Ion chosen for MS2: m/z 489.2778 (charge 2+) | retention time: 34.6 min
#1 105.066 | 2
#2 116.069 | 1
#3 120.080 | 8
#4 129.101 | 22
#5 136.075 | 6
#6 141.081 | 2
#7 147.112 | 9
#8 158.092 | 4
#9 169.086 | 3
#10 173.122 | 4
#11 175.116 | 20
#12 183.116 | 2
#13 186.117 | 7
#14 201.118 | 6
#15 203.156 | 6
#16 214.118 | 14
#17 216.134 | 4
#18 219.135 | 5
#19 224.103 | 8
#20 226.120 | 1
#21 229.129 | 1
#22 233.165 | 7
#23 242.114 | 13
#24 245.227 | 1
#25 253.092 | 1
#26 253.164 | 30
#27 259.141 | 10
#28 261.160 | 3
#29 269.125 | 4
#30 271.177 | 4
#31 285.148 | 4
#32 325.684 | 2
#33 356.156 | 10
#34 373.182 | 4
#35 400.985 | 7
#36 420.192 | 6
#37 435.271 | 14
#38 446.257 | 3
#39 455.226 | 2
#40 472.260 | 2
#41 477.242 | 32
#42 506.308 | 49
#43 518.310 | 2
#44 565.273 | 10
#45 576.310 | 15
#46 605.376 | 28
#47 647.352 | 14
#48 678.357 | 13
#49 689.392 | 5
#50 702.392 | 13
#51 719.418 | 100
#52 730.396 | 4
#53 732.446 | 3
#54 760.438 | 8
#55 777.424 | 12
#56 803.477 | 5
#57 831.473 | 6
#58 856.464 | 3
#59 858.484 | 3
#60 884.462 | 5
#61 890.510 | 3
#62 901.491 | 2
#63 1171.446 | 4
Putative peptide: SK(+43.01)NVAFLR
How sure: fairly high
Modifications: carbamylation on K2
Elemental formula: C43H72N14O12
Mass error: -4.5 ppm
Intensity explained: 51%
Backbone bonds with an ion: 6 of 7
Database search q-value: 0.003
Precursor neutral mass: 976.541 Da
What each peak is: 175.116 [y1+] | 435.271 [y3+] | 506.308 [y4+] | 605.376 [y5+] | 719.418 [y6+] | 890.510 [y7+] | 259.141 [b2+] | 373.182 [b3+] | 158.092 [y1-NH3+] | 271.177 [y2-NH3+] | 702.392 [y6-NH3+] | 242.114 [b2-NH3+] | 356.156 [b3-NH3+] | 455.226 [b4-NH3+] | 214.118 [NV internal] | 233.165 [FL-CO internal] | 261.160 [FL internal] | 120.080 [Imm-F]

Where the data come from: Sample: Acipenser baerii. Egg proteins extracted in urea/CHAPS lysis buffer; FASP digestion with TCEP/MMTS and trypsin; Evosep One 88 min gradient on C18 AQ column; Orbitrap Exploris 480 data-dependent acquisition, top 40, HCD NCE 30%. The digest was prepared with trypsin. Data acquired on Orbitrap Exploris 480.